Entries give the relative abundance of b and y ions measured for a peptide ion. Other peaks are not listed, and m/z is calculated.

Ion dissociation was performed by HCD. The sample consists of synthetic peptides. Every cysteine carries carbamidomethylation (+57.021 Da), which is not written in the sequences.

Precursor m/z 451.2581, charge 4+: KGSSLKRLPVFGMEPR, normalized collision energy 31
[136.589] 20 [y(2)++]
[175.119] 190 [y(1)]
[186.124] 20 [b(2)]
[201.127] 30 [b(6)+++]
[266.631] 40 [y(4)++]
[272.172] 859 [y(2)]
[295.142] 10 [y(5)++]
[323.206] 30 [b(9)+++]
[356.229] 40 [b(10)+++]
[360.188] 20 [b(4)]
[368.676] 70 [y(6)++]
[379.238] 10 [b(7)++]
[401.214] 290 [y(3)]
[435.780] 60 [b(8)++]
[473.272] 10 [b(5)]
[484.306] 100 [b(9)++]
[532.255] 270 [y(4)]
[533.840] 480 [b(10)++]
[543.304] 30 [b(15)+++]
[558.643] 20 [y(15)+++]
[589.276] 999 [y(5)]
[601.329] 20 [y(10)++]
[607.374] 70 [b(11)++]
[635.885] 230 [b(12)++]
[665.377] 10 [y(11)++]
[701.405] 60 [b(13)++]
[736.345] 310 [y(6)]
[870.552] 10 [b(8)]

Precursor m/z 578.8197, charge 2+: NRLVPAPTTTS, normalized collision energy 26
[106.050] 50 [y(1)]
[207.098] 310 [y(2)]
[271.151] 20 [b(2)]
[308.145] 80 [y(3)]
[326.200] 20 [b(6)++]
[374.727] 90 [b(7)++]
[384.235] 40 [b(3)]
[425.251] 130 [b(8)++]
[483.304] 999 [b(4)]
[506.246] 430 [y(5)]
[577.283] 30 [y(6)]
[580.357] 30 [b(5)]
[651.394] 799 [b(6)]
[674.336] 420 [y(7)]
[773.404] 20 [y(8)]
[849.494] 270 [b(8)]
[950.542] 270 [b(9)]

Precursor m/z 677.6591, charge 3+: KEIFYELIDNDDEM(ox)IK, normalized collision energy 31
[147.113] 290 [y(1)]
[258.145] 120 [b(2)]
[260.197] 110 [y(2)]
[341.184] 30 [b(5)++]
[371.229] 210 [b(3)]
[405.705] 40 [b(6)++]
[407.232] 140 [y(3)]
[518.297] 230 [b(4)]
[536.275] 180 [y(4)]
[554.745] 20 [y(9)++]
[651.302] 250 [y(5)]
[681.361] 290 [b(5)]
[766.329] 230 [y(6)]
[810.403] 999 [b(6)]
[880.372] 310 [y(7)]
[923.487] 929 [b(7)]
[995.399] 819 [y(8)]
[1036.571] 80 [b(8)]
[1108.483] 180 [y(9)]
[1151.598] 30 [b(9)]
[1221.567] 20 [y(10)]

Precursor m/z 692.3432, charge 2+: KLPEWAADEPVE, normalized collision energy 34
[148.060] 619 [y(1)]
[242.186] 210 [b(2)]
[247.129] 260 [y(2)]
[339.239] 20 [b(3)]
[344.182] 999 [y(3)]
[363.203] 30 [b(6)++]
[398.721] 20 [b(7)++]
[456.235] 80 [b(8)++]
[468.282] 100 [b(4)]
[473.224] 40 [y(4)]
[520.756] 70 [b(9)++]
[569.282] 50 [b(10)++]
[654.361] 100 [b(5)]
[725.398] 140 [b(6)]
[730.325] 20 [y(7)]
[796.435] 150 [b(7)]
[911.462] 300 [b(8)]
[1040.505] 819 [b(9)]
[1137.557] 10 [b(10)]
[1142.500] 10 [y(10)]
[1236.626] 30 [b(11)]